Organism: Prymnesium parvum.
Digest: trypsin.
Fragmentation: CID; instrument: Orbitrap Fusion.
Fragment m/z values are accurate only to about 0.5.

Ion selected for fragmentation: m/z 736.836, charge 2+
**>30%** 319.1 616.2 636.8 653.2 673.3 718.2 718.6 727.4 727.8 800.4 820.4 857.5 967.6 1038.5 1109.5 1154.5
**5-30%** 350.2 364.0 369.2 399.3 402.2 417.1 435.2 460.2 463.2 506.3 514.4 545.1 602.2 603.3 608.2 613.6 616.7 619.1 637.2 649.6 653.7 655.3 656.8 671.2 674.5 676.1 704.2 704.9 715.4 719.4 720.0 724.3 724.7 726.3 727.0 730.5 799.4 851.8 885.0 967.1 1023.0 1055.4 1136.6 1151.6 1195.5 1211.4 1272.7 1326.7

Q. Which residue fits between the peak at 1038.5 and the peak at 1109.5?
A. The distance between the peaks is 71.0, which fits the residue mass of alanine (A), 71.0.

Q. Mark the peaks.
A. 319.1 y3 | 616.2 y6 | 673.3 y7 | 820.4 y8 | 967.6 y9 | 1038.5 y10 | 1109.5 y11 | 1272.7 y12 | 636.8 y12²⁺ | 435.2 b4 | 506.3 b5 | 653.2 b6 | 800.4 b7 | 857.5 b8 | 1055.4 b10 | 1154.5 b11 | 1211.4 b12 | 417.1 b4-H2O | 1136.6 b11-H2O | 727.4 parent-H2O²⁺

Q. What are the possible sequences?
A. {"AEYAAM(+15.99)FGPTVGDK": "very strong, 99%"}

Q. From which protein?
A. Urease (AB1Y20_023302, A0AB34JCS5), residues 267 to 280.

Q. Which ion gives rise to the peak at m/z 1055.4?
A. The peak at m/z 1055.4 is assigned to b10, which represents the first 10 residues (AEYAAMFGPT), charge 1+.

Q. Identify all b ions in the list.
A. b4, b5, b6, b7, b8, b10, b11 and b12.

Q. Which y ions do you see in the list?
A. y3, y6, y7, y8, y9, y10, y11 and y12.